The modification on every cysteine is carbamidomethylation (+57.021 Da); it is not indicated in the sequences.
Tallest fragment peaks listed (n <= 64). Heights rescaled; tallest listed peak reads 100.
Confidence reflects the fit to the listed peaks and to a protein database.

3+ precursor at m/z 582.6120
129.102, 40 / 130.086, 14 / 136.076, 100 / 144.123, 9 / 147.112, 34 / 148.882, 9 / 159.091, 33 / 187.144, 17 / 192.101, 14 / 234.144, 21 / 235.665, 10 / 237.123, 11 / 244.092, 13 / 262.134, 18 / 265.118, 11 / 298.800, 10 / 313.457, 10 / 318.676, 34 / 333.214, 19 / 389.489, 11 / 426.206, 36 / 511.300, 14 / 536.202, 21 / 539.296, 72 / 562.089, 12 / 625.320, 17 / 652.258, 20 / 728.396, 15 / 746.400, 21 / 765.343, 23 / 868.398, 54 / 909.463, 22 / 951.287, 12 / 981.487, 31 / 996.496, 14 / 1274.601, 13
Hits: {"YTGDSQLIDQYEVSK": "99%"}
Calculated monoisotopic mass: 1744.8156 Da
Precursor mass error: -0.8 ppm
Cleavages seen: 8 of 14
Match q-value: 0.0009
Protein match: chitinase (SAMN05444388_102313, A0A1M5IZ07)
Position in protein: 33-47
Organism: Flavobacterium johnsoniae
Termini: one end was not made by the enzyme
Explained peaks:
147.112 → y1
234.144 → y2
333.214 → y3
625.320 → y5
868.398 → y7
981.487 → y8
265.118 → b2
652.258 → b6
765.343 → b7
129.102 → y1-H2O
130.086 → y1-NH3
237.123 → a2
244.092 → internal DQ
136.076 → imm(Y)

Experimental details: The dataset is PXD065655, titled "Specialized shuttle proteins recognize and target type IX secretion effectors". In terms of species, the sample is from Flavobacterium johnsoniae. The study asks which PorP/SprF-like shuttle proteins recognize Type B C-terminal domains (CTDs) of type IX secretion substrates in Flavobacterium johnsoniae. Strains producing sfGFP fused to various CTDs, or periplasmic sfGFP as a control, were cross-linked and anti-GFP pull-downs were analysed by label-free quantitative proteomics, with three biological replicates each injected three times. Sample conditions: strain: CJ1827 (streptomycin-resistant derivative of ATCC 17061); material: cell lysate; medium: Casitone Yeast Extract (CYE); extract: anti-GFP co-immunoprecipitation after DSSO cross-linking. Digestion was done with trypsin. Instrument of acquisition: Q Exactive Plus. Multiply charged fragments may be listed at their singly charged m/z, since the data were charge-deconvoluted.